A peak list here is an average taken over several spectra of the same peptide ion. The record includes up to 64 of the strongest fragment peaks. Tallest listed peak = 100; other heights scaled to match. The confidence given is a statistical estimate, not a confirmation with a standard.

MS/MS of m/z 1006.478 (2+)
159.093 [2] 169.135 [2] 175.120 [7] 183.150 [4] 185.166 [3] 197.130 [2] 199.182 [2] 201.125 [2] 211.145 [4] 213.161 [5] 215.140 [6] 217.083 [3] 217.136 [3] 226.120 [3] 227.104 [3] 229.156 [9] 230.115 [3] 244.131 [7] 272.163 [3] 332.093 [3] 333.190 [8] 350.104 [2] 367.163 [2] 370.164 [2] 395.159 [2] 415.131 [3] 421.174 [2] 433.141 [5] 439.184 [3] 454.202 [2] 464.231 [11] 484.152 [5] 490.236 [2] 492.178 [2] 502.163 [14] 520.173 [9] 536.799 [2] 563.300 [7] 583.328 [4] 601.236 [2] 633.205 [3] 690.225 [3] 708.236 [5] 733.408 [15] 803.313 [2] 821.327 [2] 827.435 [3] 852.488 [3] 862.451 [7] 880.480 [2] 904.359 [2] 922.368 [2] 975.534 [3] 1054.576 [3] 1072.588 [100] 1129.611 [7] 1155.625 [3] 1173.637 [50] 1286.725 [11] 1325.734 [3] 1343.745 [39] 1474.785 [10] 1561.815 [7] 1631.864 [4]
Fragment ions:
- 175.120: y1
- 333.190: y3
- 464.231: y4
- 563.300: y5
- 733.408: y7
- 862.451: y8
- 975.534: y9
- 1072.588: y10
- 536.799: y10++
- 1173.637: y11
- 201.125: b2
- 1054.576: y10-H2O
- 1155.625: y11-H2O
- 821.327: b8-H2O
- 922.368: b9-H2O
- 183.150: int(PL-CO)
- 185.166: int(LV-CO)
- 211.145: int(PL)
- 213.161: int(LV)
- 217.083: int(DT)
Proposed peptide: SIDTSM[Oxidation]GMTPLEGLVMGTR
Est. probability: 0.70
Other contenders: SIDTSMGM[Oxidation]TPLEGLVMGTR (0.25)
These differ only in where the modification sits.

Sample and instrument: Taxonomy: Escherichia coli. Fragment ions were generated by HCD.